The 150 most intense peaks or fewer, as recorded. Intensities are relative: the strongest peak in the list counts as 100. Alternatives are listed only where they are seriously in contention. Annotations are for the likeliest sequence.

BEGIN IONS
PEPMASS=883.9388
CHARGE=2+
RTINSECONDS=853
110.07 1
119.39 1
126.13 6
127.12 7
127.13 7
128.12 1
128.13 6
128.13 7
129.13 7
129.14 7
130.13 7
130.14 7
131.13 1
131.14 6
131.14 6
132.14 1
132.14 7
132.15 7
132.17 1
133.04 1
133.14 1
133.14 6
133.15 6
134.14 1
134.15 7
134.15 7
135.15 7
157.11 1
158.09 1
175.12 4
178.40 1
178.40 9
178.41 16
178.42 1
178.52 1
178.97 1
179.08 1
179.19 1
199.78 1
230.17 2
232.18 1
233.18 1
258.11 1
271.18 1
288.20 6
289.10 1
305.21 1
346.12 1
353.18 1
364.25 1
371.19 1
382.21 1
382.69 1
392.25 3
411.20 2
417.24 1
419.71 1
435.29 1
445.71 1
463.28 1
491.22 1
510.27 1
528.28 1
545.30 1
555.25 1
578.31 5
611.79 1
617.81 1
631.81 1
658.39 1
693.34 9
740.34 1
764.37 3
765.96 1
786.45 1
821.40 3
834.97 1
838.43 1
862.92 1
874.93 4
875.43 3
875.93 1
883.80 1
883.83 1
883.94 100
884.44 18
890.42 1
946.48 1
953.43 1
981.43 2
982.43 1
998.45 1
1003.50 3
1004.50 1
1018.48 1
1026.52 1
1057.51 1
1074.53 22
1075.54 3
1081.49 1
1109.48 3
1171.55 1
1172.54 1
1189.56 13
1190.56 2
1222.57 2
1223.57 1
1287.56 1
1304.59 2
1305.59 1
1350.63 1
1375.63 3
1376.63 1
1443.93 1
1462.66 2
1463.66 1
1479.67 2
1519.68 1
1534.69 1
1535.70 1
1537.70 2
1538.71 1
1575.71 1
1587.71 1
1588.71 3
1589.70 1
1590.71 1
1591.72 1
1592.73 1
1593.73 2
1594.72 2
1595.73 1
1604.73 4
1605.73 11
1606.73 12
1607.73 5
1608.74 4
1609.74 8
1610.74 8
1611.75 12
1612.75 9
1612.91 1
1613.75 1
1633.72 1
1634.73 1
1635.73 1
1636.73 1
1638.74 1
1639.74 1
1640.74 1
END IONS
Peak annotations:
ion	m/z
reporter ion	126.13
reporter ion	127.12
reporter ion	127.13
reporter ion	128.12
reporter ion	128.13
reporter ion	128.13
reporter ion	129.13
reporter ion	129.14
reporter ion	130.13
reporter ion	130.14
reporter ion	131.13
reporter ion	131.14
reporter ion	131.14
reporter ion	132.14
reporter ion	132.14
reporter ion	132.15
imm. C(cam)	133.04
reporter ion	133.14
reporter ion	133.14
reporter ion	133.15
reporter ion	134.14
reporter ion	134.15
reporter ion	134.15
reporter ion	135.15
y1-H2O	157.11
y1-NH3	158.09
y1	175.12
QE internal	258.11
y2-NH3	271.18
y2	288.20
C(cam)Q internal	289.10
cleaved tag	305.21
GC(cam)Q internal	346.12
LQE-H2O internal	353.18
a1	364.25
LQE internal	371.19
b1	392.25
y3	417.24
a2	435.29
b2	463.28
y4-NH3	528.28
y4	545.30
b3	578.31
y5	658.39
b4	693.34
b5	764.37
y6	786.45
b6	821.40
prec-H2O^2+	874.93
prec-H2O^2+ isotope	875.43
prec-H2O^2+ 2nd isotope	875.93
prec^2+	883.94
prec^2+ isotope	884.44
y7	946.48
a7	953.43
b7	981.43
b7 isotope	982.43
y8	1003.50
y8 isotope	1004.50
y9-NH3	1057.51
y9	1074.53
y9 isotope	1075.54
a8	1081.49
b8	1109.48
y10-H2O	1171.55
y10-NH3	1172.54
y10	1189.56
y10 isotope	1190.56
b9	1222.57
b9 isotope	1223.57
y11-NH3	1287.56
y11	1304.59
y11 isotope	1305.59
b10	1350.63
y12	1375.63
y12 isotope	1376.63
b11	1479.67
Likeliest peptide: (tmtpro)-SADDAGC(cam)QLQELR [very strong]
Mods: a TMTpro tag on the N-terminus and carbamidomethylation on C7
Formula: C65[13C]7H120N20[15N]2O27S
Calculated monoisotopic mass: 1765.8590 Da
Mass error: +2.3 ppm
Bond coverage: 12 of 12
Source protein: MORC family CW-type zinc finger protein 3 (MORC3, Q14149)
Taxon: Homo sapiens
Observed mass: 1765.863 Da
Stretches of unproven order: none

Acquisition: Material from Homo sapiens was analysed. Digestion protease: trypsin. Setup: Orbitrap Fusion Lumos, HCD.